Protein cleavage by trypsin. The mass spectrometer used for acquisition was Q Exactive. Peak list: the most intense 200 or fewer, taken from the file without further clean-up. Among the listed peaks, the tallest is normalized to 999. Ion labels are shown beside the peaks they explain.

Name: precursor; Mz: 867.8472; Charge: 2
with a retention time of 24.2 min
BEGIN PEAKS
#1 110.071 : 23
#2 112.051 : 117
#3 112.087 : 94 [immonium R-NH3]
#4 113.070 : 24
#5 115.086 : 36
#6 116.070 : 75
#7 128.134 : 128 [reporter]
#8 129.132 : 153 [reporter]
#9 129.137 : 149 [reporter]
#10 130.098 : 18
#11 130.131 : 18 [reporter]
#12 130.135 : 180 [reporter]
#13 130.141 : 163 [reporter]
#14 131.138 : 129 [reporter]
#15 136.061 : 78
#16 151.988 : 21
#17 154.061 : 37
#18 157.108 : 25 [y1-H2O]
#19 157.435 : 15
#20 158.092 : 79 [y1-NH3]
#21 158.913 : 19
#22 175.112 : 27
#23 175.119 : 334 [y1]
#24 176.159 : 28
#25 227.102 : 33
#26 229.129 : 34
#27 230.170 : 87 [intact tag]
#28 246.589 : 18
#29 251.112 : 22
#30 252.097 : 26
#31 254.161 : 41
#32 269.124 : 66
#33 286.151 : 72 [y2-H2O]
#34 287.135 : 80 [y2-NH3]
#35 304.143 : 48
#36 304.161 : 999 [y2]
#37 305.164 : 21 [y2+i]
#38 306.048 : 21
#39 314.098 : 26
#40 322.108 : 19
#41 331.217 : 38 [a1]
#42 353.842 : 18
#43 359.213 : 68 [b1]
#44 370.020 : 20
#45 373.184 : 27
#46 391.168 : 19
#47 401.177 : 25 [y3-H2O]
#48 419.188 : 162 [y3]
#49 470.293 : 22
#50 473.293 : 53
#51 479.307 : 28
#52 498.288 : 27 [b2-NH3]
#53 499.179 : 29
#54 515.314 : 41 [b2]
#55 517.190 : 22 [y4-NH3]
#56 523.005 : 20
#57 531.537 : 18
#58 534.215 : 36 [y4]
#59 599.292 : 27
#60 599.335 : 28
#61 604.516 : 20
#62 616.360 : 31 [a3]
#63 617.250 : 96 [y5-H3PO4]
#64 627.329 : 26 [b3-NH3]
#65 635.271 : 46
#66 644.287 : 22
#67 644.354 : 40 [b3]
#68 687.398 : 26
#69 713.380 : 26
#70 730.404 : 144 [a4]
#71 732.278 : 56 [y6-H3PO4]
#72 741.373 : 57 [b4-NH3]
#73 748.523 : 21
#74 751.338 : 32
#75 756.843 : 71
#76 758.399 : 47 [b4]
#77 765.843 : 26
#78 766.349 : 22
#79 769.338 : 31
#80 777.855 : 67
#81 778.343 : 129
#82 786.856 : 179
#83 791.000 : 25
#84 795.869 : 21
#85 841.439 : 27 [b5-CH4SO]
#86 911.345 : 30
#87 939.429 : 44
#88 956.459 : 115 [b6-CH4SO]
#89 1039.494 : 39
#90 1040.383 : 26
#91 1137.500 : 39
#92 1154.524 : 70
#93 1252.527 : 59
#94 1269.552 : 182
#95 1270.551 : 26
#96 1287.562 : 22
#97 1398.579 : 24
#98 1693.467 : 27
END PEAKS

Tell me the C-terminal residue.
R, that is, arginine.

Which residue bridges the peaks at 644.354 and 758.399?
The two peaks differ by 114.045; this matches asparagine (N), residue mass 114.043.

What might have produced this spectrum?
{"[TMT6plex]-ERENM[Oxidation]DT[Phospho]DDER": "99%"}